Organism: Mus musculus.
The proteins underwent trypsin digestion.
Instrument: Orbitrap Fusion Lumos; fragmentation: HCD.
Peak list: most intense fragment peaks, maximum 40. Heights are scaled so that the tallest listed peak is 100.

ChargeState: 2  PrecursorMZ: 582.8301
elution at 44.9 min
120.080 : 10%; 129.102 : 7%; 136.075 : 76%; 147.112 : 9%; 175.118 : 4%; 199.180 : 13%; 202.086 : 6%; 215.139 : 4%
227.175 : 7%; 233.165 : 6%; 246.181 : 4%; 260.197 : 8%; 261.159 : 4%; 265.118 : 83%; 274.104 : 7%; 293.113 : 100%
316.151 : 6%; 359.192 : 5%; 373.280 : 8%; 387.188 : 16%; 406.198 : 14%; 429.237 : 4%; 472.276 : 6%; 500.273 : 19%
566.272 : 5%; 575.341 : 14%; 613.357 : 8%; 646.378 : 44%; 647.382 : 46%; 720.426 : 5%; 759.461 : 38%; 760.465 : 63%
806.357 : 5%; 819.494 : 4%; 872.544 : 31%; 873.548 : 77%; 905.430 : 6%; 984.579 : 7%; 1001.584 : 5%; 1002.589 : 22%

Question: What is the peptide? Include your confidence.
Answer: YEIIASDLLK
Estimated confidence: confident, 99%

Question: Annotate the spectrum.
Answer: y1-H2O = 129.102 | Imm-Y = 136.075 | y1 = 147.112 | internal II-CO = 199.180 | internal II = 227.175 | y2 = 260.197 | a2 = 265.118 | internal ASD = 274.104 | b2 = 293.113 | internal SDL = 316.151 | y3 = 373.280 | internal IASD = 387.188 | b3 = 406.198 | internal SDLL = 429.237 | y5 = 575.341 | y6 = 646.378 | y7 = 759.461 | y8 = 872.544 | y9 = 1001.584

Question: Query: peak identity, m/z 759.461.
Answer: The peak at m/z 759.461 is assigned to y7, which represents the last 7 residues (IASDLLK), charge 1+.

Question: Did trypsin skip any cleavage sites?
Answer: None were missed.

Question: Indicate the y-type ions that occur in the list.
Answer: y1, y2, y3, y5, y6, y7, y8 and y9.